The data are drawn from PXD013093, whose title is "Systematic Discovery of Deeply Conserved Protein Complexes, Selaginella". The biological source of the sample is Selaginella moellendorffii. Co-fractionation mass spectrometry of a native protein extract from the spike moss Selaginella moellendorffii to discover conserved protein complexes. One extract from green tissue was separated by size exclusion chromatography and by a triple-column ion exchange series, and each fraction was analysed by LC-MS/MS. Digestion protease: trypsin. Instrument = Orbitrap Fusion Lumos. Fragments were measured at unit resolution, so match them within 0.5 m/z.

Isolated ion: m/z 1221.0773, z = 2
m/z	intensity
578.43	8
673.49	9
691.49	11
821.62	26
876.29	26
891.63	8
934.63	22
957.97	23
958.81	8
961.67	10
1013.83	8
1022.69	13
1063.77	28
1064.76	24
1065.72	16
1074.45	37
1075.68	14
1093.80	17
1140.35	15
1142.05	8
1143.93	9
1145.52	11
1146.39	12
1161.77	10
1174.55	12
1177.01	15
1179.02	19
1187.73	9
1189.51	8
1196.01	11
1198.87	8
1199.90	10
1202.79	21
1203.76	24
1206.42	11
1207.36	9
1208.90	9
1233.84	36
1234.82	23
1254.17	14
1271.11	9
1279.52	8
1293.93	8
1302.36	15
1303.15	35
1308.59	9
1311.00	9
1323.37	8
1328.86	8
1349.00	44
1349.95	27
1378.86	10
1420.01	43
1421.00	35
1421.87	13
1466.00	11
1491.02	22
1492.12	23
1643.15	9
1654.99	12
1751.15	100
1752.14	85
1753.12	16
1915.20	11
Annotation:
821.62 y6
934.63 y7
1063.77 y8
1233.84 y10
1349.00 y11
1420.01 y12
1491.02 y13
1751.15 y15
876.29 y15^2+
691.49 b6
1022.69 b9
1093.80 b10
1208.90 b11
1378.86 b13
673.49 b6-18
1064.76 y8 isotope
1234.82 y10 isotope
1349.95 y11 isotope
1421.00 y12 isotope
1492.12 y13 isotope
1752.14 y15 isotope
Top candidate: LAIDDYPYAADGLEIW[Dioxidation]DAIER (prob. 0.35)
Measured neutral mass: 2440.140 Da